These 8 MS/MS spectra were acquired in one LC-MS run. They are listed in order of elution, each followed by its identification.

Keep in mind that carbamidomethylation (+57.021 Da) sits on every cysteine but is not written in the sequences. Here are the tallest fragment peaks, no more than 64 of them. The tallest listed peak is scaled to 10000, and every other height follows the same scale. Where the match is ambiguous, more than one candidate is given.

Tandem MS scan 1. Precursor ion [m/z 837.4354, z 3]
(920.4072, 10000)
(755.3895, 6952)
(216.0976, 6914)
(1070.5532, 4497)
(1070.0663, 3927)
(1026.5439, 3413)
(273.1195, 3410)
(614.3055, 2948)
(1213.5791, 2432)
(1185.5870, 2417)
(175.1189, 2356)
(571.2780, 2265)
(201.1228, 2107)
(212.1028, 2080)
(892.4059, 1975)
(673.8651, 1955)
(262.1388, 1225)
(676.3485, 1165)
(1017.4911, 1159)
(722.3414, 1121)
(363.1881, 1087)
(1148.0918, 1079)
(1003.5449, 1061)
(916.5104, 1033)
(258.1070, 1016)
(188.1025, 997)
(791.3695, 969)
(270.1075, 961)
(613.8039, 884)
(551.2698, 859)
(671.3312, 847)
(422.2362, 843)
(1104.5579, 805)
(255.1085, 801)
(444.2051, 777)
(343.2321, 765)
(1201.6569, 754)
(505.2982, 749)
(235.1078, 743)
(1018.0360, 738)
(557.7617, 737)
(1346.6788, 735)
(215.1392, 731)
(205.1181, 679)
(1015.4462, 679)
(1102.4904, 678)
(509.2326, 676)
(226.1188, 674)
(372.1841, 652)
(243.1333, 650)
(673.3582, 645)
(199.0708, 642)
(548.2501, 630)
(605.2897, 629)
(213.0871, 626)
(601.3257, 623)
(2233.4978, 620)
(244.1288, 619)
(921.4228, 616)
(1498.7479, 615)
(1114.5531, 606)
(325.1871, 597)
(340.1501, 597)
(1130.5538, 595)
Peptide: NTGVSPASRPSPGTPTSPSNLTSGLK (90%)
Ions assigned:
216.0976,b2
1070.0663,y22²⁺
1026.5439,y21²⁺
273.1195,b3
1148.0918,y24²⁺
1003.5449,y10
916.5104,y9
188.1025,a2
255.1085,b3-H2O
1201.6569,y12
505.2982,y5
1018.0360,y21-NH3²⁺
226.1188,internal GVS-H2O
372.1841,b4
199.0708,b2-NH3
601.3257,y12²⁺
244.1288,internal GVS

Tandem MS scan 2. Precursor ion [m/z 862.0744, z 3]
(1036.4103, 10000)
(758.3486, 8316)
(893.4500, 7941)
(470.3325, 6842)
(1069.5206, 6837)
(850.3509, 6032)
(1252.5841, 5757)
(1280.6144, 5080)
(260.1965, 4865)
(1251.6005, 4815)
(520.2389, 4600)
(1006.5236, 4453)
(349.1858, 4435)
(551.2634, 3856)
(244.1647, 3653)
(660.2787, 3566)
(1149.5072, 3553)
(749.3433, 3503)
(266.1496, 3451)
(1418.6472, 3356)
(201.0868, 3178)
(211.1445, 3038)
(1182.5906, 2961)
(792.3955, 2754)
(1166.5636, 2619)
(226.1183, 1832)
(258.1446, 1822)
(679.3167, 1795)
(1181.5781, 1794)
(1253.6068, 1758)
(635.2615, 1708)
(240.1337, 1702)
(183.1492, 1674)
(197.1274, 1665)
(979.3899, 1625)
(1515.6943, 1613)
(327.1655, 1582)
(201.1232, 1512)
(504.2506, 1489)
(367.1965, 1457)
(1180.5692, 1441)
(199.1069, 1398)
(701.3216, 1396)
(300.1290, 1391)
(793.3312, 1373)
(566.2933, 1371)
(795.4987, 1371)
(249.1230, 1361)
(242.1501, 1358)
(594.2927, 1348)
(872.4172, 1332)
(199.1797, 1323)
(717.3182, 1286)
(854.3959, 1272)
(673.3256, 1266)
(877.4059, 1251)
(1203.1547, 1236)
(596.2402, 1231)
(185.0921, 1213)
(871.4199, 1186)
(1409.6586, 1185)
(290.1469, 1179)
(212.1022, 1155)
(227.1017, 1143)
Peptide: TPSAFPQTPAAPPATLGEGSADTEDR (90%)
Ions assigned:
1036.4103,y10
758.3486,y15²⁺
1069.5206,b11
850.3509,y8
520.2389,y4
1149.5072,y11
749.3433,y15-H2O²⁺
266.1496,internal APP
1418.6472,y14
1166.5636,b12
258.1446,a3
635.2615,y5
240.1337,internal PAA
979.3899,y9
1515.6943,y15
327.1655,internal PQT
504.2506,b5
367.1965,internal PPAT
199.1069,b2
701.3216,y14-NH3²⁺
793.3312,y7
566.2933,internal PQTPAA
290.1469,y2

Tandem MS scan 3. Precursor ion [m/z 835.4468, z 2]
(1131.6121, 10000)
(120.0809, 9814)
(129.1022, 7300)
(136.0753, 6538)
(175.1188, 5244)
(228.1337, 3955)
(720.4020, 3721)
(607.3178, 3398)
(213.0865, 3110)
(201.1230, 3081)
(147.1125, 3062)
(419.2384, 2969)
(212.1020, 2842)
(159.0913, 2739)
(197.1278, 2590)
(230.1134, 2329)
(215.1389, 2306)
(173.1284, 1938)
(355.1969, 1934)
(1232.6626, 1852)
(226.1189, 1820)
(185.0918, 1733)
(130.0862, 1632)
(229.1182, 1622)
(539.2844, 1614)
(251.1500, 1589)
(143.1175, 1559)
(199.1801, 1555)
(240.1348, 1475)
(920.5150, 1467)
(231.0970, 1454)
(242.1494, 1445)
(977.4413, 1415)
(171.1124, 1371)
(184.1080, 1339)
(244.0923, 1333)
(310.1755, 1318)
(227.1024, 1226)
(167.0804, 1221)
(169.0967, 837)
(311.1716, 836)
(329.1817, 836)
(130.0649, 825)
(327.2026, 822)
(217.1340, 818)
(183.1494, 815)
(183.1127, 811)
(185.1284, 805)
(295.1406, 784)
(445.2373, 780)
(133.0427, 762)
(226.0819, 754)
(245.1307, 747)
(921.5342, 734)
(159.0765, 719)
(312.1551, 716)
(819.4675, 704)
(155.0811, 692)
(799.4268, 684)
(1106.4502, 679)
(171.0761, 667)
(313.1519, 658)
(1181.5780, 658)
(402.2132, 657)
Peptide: [Gln->pyro-Glu]-QVVQTPNTVLSTPFR (99%)
Ions assigned:
1131.6121,y10
120.0809,F immonium
175.1188,y1
720.4020,y6
607.3178,y5
419.2384,y3
1232.6626,y11
539.2844,b5
920.5150,y8
310.1755,b3
311.1716,internal VQT-H2O
329.1817,internal VQT
327.2026,internal VVQ
183.1127,a2
295.1406,internal TPN-H2O
819.4675,y7
313.1519,internal TPN
402.2132,y3-NH3

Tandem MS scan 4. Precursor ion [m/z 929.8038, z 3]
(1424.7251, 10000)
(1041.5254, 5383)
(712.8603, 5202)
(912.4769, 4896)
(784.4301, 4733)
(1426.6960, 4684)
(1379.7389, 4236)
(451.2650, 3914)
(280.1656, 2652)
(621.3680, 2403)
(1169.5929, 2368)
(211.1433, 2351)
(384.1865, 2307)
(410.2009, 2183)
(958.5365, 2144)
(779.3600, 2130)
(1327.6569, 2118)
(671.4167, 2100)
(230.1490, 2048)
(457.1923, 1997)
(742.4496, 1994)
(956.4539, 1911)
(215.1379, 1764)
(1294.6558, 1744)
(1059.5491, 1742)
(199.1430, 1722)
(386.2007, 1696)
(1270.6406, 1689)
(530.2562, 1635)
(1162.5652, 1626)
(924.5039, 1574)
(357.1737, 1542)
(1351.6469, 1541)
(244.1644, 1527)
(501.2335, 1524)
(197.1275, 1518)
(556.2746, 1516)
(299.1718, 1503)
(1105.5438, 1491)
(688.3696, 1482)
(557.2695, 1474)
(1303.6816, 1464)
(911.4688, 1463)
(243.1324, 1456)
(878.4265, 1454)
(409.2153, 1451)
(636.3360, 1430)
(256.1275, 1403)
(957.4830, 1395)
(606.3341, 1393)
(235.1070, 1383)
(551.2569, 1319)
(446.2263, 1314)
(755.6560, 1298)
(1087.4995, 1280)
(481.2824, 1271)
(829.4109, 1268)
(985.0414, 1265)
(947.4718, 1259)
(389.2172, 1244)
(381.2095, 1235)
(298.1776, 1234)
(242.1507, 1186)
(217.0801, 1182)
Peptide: EGLQFIQSPLSYPGTQEQYAVYLR (90%)
Ions assigned:
1424.7251,y12
1041.5254,y8
712.8603,y12²⁺
912.4769,y7
784.4301,y6
451.2650,y3
280.1656,internal SPL-H2O
621.3680,y5
1169.5929,y9
384.1865,internal PGTQ
410.2009,b4-H2O
1327.6569,y11
1270.6406,y10
299.1718,internal GLQ
688.3696,b6
557.2695,b5-H2O
256.1275,internal PGT
829.4109,y14-NH3²⁺
389.2172,internal LQF
298.1776,internal SPL

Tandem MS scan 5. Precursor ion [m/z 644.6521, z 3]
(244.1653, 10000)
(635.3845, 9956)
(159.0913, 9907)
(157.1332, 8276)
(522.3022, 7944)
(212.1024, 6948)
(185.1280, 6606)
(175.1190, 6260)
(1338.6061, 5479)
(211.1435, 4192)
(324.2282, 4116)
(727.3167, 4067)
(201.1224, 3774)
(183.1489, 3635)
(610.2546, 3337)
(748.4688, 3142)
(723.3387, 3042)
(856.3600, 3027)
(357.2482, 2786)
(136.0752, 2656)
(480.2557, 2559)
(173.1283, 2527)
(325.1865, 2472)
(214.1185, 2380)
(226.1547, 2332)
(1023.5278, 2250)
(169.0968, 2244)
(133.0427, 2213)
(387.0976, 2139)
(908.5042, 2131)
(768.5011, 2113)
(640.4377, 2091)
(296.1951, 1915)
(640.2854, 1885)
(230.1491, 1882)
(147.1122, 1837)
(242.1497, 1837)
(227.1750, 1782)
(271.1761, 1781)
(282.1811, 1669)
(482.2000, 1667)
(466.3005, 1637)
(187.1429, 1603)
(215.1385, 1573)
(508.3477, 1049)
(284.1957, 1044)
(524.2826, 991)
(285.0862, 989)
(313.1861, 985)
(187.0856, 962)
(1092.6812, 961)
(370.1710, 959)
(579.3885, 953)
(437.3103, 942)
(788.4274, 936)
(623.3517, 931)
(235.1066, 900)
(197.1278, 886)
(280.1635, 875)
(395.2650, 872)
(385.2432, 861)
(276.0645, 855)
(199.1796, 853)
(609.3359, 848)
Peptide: SEHQGALWDCLLSFIR (99%)
Ions assigned:
635.3845,y5
159.0913,W immonium
522.3022,y4
175.1190,y1
610.2546,b6
748.4688,y6
723.3387,b7
1023.5278,y8
133.0427,C(cam) immonium
908.5042,y7
640.2854,b11-H2O²⁺
242.1497,internal GAL
271.1761,y2-NH3
482.2000,b4
Probably co-isolated: VTIAQGGVLPNIQAVLLPK (3+), giving y1 147.1122, b2 201.1224, y2 244.1653, y3 357.2482, b4 385.2432, y6 640.4377, y7 768.5011, y10 1092.6812

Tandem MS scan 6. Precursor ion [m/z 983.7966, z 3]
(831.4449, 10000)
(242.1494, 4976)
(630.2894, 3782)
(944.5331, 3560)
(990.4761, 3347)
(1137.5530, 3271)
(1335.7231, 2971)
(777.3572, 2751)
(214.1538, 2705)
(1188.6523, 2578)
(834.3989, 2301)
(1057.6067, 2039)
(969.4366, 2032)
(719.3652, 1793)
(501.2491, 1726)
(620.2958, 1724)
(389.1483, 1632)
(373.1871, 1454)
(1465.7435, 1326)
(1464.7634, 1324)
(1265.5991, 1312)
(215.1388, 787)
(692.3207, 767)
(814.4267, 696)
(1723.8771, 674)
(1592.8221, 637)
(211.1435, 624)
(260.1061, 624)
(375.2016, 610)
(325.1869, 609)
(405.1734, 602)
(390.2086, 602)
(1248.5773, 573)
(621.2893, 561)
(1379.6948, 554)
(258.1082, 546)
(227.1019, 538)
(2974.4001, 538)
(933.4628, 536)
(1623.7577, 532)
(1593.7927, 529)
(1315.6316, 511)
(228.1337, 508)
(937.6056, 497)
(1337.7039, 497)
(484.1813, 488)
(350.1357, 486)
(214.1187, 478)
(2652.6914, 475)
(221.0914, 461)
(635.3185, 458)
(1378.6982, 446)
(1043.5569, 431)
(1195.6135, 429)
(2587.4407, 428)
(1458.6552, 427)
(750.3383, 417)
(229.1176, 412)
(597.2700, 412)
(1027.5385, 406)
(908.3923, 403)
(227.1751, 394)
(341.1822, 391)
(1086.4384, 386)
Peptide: GSEESPPCEILSGDIIQFGVDVTENTR (90%)
Ions assigned:
990.4761,y9
1137.5530,y10
834.3989,y7
719.3652,y6
501.2491,y4-H2O
620.2958,y5
373.1871,y3-NH3
1265.5991,y11
390.2086,y3
1248.5773,y11-NH3
1379.6948,y12 M+1
933.4628,y8
484.1813,internal PPCE
1378.6982,y12
597.2700,internal PPCEI
1086.4384,b10

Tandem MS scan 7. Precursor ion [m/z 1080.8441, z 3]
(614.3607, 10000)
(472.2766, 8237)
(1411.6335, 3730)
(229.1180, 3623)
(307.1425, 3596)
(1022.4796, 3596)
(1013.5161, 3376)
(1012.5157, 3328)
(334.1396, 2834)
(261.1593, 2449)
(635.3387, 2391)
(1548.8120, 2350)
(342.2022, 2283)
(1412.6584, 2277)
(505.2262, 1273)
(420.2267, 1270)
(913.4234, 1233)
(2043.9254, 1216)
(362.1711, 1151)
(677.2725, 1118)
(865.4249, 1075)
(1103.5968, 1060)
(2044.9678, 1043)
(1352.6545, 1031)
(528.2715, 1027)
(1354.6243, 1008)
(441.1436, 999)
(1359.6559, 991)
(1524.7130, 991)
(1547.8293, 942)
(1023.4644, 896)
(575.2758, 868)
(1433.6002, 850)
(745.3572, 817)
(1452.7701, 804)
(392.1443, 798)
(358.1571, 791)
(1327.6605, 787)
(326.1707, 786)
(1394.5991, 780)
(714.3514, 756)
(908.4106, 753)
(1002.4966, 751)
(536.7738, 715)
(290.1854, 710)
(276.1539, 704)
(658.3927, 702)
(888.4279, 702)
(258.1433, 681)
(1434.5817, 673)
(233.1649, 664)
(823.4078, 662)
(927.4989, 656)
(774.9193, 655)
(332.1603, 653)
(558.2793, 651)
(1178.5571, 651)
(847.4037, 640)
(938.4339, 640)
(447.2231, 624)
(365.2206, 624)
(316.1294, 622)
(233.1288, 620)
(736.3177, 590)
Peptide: DVFADEFIFLPGNTLKDFEEGCYLLCK (90%)
Ions assigned:
307.1425,y2
1022.4796,y17²⁺
420.2267,y3
913.4234,y7
2043.9254,y17
362.1711,b3
677.2725,b6
1354.6243,b23²⁺
1433.6002,y11
888.4279,y14²⁺

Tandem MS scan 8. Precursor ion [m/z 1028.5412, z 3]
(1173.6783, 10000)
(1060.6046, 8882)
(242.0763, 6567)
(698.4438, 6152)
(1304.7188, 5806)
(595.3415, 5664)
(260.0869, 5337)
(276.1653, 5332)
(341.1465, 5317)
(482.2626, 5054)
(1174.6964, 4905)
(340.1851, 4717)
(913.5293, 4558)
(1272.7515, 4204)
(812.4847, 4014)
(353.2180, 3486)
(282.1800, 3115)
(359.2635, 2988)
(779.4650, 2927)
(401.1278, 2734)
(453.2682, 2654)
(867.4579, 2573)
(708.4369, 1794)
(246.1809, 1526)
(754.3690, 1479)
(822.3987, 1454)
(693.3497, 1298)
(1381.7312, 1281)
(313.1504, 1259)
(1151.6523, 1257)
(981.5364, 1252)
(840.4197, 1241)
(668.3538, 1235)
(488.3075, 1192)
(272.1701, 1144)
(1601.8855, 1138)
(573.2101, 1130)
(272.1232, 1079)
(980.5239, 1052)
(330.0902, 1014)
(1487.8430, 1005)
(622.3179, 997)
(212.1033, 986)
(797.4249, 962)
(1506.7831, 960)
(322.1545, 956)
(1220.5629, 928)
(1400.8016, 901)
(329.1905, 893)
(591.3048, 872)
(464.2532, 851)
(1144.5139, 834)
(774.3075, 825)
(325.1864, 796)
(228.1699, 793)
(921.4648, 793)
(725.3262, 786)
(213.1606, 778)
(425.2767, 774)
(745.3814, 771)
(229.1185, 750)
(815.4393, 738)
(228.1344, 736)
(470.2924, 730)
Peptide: DGSVPLAAEILAGGCAGGSQVIFTNPLEIVK (90%)
Ions assigned:
1173.6783,y10
1060.6046,y9
242.0763,b3-H2O
698.4438,y6
595.3415,internal PLAAEI
260.0869,b3
341.1465,b4-H2O
482.2626,internal PLAAE
340.1851,internal PLE
913.5293,y8
1272.7515,y11
812.4847,y7
353.2180,internal PLAA
282.1800,internal PLA
359.2635,y3
453.2682,internal PLEI
246.1809,y2
822.3987,b9-H2O
693.3497,b8-H2O
313.1504,internal TNP
488.3075,y4
1601.8855,y15
272.1232,internal AAE
1487.8430,y13
622.3179,b7-H2O
212.1033,internal NP
1400.8016,y12
325.1864,internal NPL
228.1699,y2-H2O
213.1606,internal VI
228.1344,internal QV
470.2924,y4-H2O

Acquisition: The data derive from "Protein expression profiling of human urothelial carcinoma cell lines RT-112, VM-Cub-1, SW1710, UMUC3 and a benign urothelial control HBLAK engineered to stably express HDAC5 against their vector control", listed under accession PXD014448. Source organism: Homo sapiens. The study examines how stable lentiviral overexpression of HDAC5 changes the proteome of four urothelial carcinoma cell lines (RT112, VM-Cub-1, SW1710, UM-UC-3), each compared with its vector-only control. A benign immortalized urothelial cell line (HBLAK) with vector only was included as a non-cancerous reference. Proteins were proteolysed with trypsin. Run on Q Exactive, fragmented with HCD.